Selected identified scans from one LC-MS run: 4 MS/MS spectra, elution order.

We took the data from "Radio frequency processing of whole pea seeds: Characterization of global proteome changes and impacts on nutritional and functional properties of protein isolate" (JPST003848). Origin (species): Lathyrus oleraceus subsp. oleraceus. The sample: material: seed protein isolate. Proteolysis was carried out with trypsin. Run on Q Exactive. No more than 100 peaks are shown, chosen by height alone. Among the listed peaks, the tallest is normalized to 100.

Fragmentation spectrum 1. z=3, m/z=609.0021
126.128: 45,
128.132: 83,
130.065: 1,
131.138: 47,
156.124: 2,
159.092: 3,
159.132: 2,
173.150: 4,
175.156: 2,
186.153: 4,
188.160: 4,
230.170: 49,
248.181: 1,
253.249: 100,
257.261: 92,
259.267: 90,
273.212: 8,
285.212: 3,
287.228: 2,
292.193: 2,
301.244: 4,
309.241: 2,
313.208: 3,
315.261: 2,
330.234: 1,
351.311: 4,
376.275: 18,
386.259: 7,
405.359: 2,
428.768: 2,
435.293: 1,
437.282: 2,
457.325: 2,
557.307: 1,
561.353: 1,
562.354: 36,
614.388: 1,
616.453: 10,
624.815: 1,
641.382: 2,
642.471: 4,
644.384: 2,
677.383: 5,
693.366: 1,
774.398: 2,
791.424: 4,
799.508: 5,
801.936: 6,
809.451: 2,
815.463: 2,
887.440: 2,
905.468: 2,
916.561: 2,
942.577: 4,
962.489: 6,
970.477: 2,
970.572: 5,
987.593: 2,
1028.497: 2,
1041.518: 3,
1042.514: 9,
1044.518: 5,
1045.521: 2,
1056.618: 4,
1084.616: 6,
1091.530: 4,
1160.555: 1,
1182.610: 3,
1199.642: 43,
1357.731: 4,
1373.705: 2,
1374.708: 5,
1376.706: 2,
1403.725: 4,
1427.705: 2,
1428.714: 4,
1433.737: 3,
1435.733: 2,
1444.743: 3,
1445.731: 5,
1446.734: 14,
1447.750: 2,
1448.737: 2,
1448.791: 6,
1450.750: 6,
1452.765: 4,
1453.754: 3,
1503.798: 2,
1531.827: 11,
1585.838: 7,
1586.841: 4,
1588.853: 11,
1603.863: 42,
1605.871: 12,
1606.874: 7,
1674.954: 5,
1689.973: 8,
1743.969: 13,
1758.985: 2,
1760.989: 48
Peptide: [+229.1629]-M[+15.9949]K[+229.1629]EGNNDWK[+229.1629]
Conf.: highly likely, 90%
Modifications: a TMT 6/10/11-plex tag on the N-terminus, oxidation on M1, a TMT 6/10/11-plex tag on K2 and a TMT 6/10/11-plex tag on K9 | Share of listed intensity explained: 36% | Bond coverage: 8 of 8 | Organism: Pisum sativum | Neutral mass: 1823.984 Da
Ions assigned:
- 376.275: y1
- 562.354: y2
- 677.383: y3
- 791.424: y4
- 905.468: y5
- 962.489: y6
- 1091.530: y7
- 1448.791: y8
- 774.398: y4-NH3
- 799.508: b3-CH4SO
- 970.572: b5-CH4SO
- 1084.616: b6-CH4SO
- 1199.642: b7-CH4SO
- 159.092: imm. W
- 230.170: intact tag
- 126.128: reporter ion
- 128.132: reporter ion
- 131.138: reporter ion

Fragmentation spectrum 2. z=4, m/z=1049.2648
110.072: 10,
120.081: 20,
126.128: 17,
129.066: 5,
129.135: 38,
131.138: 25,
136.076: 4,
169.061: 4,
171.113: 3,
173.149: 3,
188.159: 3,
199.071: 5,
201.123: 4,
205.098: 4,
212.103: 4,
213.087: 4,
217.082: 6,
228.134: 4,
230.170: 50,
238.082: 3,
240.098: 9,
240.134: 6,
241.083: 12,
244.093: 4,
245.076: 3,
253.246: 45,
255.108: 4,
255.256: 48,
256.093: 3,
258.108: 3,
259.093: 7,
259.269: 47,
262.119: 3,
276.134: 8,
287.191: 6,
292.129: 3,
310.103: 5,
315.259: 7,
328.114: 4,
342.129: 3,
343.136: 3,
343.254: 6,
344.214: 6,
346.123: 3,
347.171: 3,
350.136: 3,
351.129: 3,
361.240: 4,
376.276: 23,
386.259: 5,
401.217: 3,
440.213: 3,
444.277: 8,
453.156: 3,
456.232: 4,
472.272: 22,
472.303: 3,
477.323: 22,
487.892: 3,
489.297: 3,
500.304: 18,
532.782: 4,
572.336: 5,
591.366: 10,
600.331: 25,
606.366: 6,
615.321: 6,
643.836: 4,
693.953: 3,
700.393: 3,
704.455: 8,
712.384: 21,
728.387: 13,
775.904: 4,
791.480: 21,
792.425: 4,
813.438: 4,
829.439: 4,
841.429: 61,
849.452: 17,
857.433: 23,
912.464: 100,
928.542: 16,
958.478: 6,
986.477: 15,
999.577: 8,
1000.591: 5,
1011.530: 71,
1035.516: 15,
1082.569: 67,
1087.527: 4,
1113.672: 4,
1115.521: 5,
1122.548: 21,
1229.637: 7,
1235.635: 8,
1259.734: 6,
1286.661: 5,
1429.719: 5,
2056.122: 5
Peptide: [+229.1629]-GGQQQEEESEEQNEGNSVLSGFNVEFLAHSLNTK[+229.1629]
Conf.: highly likely, 90%
Modifications: a TMT 6/10/11-plex tag on the N-terminus and a TMT 6/10/11-plex tag on K34 | Share of listed intensity explained: 35% | Bond coverage: 16 of 33 | Neutral mass: 4193.030 Da
Ions assigned:
- 376.276: y1
- 477.323: y2
- 591.366: y3
- 704.455: y4
- 791.480: y5
- 928.542: y6
- 999.577: y7
- 1259.734: y9
- 287.191: b1
- 344.214: b2
- 472.272: b3
- 600.331: b4
- 728.387: b5
- 857.433: b6
- 986.477: b7
- 1115.521: b8
- 444.277: a3
- 572.336: a4
- 700.393: a5
- 829.439: a6
- 958.478: a7
- 1087.527: a8
- 292.129: internal SGF
- 328.114: internal EES-H2O
- 346.123: internal EES
- 110.072: imm. H
- 120.081: imm. F
- 230.170: intact tag
- 126.128: reporter ion
- 129.135: reporter ion
- 131.138: reporter ion
Probably mixed in: [+229.1629]-GVNPDEAVAFGAAVQGSILSGEGGEETK[+229.1629] (3+), giving b2 386.259, b3 500.304, y3 606.366, b5 712.384, y5 792.425, b6 841.429, y6 849.452, b7 912.464, b8 1011.530, y8 1035.516, b9 1082.569, y9 1122.548, b10 1229.637, y10 1235.635, b11 1286.661

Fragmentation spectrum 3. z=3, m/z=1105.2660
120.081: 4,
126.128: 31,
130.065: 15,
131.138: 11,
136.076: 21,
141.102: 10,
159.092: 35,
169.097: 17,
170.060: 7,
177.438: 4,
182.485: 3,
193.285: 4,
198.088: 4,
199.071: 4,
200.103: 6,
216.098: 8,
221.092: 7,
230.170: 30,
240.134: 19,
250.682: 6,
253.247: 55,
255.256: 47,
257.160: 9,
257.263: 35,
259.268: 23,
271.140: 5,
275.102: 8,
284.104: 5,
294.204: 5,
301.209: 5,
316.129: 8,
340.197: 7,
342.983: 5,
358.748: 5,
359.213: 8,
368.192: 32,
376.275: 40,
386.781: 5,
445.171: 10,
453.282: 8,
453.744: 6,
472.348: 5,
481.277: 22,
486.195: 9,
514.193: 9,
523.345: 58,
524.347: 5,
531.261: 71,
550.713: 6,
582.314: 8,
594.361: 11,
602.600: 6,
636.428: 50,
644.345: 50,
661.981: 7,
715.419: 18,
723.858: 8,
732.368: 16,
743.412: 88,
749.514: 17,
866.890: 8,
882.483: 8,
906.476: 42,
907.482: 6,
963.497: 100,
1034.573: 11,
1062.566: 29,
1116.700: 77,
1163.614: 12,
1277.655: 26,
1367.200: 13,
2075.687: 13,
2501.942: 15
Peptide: [+229.1629]-EGDLVYGVTNWEEYSLIPAAQIIFK[+229.1629]
Conf.: almost certain, 99%
Modifications: a TMT 6/10/11-plex tag on the N-terminus and a TMT 6/10/11-plex tag on K25 | Share of listed intensity explained: 71% | Bond coverage: 14 of 24 | Organism: Pisum sativum | Neutral mass: 3312.776 Da
Ions assigned:
- 376.275: y1
- 523.345: y2
- 636.428: y3
- 749.514: y4
- 1116.700: y8
- 359.213: b1
- 531.261: b3
- 644.345: b4
- 743.412: b5
- 906.476: b6
- 963.497: b7
- 1062.566: b8
- 1163.614: b9
- 1277.655: b10
- 715.419: a5
- 1034.573: a8
- 141.102: internal PA-CO
- 169.097: internal PA
- 198.088: internal TN-H2O
- 200.103: internal AQ
- 216.098: internal TN
- 221.092: internal YG
- 240.134: internal PAA
- 271.140: internal AAQ
- 316.129: internal WE
- 368.192: internal PAAQ
- 445.171: internal WEE
- 481.277: internal PAAQI
- 594.361: internal PAAQII
- 120.081: imm. F
- 136.076: imm. Y
- 159.092: imm. W
- 230.170: intact tag
- 126.128: reporter ion
- 131.138: reporter ion
- 524.347: y2 M+1
- 907.482: b6 M+1

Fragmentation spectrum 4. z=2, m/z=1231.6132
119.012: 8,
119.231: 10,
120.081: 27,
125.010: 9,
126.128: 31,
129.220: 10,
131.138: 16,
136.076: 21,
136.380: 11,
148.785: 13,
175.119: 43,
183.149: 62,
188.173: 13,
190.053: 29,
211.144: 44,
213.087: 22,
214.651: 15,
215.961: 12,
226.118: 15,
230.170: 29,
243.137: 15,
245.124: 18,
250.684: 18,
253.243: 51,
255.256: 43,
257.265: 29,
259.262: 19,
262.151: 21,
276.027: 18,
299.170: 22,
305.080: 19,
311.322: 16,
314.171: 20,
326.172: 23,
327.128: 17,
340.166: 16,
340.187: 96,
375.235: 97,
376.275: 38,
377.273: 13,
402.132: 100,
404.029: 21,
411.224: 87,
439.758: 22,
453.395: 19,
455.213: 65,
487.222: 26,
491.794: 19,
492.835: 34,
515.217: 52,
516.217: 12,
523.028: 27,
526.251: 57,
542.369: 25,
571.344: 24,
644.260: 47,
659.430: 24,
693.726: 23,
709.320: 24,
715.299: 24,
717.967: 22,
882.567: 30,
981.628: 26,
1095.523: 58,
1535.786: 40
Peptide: [+42.0106]-M[+15.9949]DPLEAIVAQIQGLSSSSSDISR
Conf.: almost certain, 99%
Modifications: acetylation on the N-terminus and oxidation on M1 | Share of listed intensity explained: 46% | Bond coverage: 10 of 22 | Organism: Pisum sativum | Neutral mass: 2461.212 Da
Ions assigned:
- 175.119: y1
- 262.151: y2
- 375.235: y3
- 1095.523: y11
- 190.053: b1
- 305.080: b2
- 402.132: b3
- 515.217: b4
- 644.260: b5
- 715.299: b6
- 245.124: y2-NH3
- 487.222: a4
- 299.170: internal VAQ
- 314.171: internal LEA
- 326.172: internal DPL
- 340.187: internal PLE
- 411.224: internal PLEA
- 455.213: internal DPLE
- 126.128: reporter ion
- 131.138: reporter ion
- 516.217: b4 M+1